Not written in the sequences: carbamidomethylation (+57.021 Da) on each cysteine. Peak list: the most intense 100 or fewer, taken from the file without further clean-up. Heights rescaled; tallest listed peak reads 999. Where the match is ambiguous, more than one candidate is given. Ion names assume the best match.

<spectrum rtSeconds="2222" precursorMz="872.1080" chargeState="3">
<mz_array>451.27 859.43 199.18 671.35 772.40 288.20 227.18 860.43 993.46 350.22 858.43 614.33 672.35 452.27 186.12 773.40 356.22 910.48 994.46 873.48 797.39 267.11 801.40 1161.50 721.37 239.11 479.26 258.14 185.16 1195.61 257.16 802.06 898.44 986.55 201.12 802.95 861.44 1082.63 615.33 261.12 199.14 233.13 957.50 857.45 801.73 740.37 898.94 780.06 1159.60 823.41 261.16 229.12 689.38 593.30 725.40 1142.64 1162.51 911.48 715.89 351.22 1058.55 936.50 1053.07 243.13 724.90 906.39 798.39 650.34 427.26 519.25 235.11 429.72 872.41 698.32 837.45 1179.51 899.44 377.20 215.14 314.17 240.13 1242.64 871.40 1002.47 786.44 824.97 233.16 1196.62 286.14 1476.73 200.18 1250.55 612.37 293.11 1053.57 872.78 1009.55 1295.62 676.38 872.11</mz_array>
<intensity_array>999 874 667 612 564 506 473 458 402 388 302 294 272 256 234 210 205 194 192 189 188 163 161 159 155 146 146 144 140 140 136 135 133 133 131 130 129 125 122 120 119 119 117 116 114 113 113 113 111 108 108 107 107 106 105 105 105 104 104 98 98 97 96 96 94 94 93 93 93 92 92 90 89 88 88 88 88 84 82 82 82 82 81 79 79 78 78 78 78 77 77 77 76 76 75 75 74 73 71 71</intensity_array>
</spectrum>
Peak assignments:
- a2, 185.16
- b4 2+, 240.13
- y2-H2O, 258.14
- b3, 350.22
- b3 isotope, 351.22
- y3, 377.20
- y8 2+, 429.72
- a4, 451.27
- a4 isotope, 452.27
- b4, 479.26
- b5, 593.30
- y6, 650.34
- y7, 721.37
- b6, 740.37
- b7, 797.39
- b7 isotope, 798.39
- y22 3+, 801.40
- y22 3+ isotope, 801.73
- y22 3+ 2nd isotope, 802.06
- y8, 858.43
- parent 3+, 872.11
- b8, 910.48
- b8 isotope, 911.48
- y9, 957.50
- b9, 1009.55
- y10, 1058.55
- y11, 1159.60
- b11, 1195.61
- b11 isotope, 1196.62
- y12-CH4SO, 1242.64
- y14, 1476.73
Candidates: {"VIHENFGIVEGLM(+15.99)TTVHATTATQ(+0.98)K": "80%"}

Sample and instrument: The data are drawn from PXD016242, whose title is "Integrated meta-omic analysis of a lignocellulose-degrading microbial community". Sample conditions: organism: SEM1b microbial consortium (Ruminiclostridium thermocellum, Coprothermobacter proteolyticus, Methanothermobacter thermautotrophicus and others); material: cells from culture; medium: spruce cellulose medium; time: 23 h. Digestion protease: trypsin. Instrument used: Q Exactive. Fragmentation used: HCD.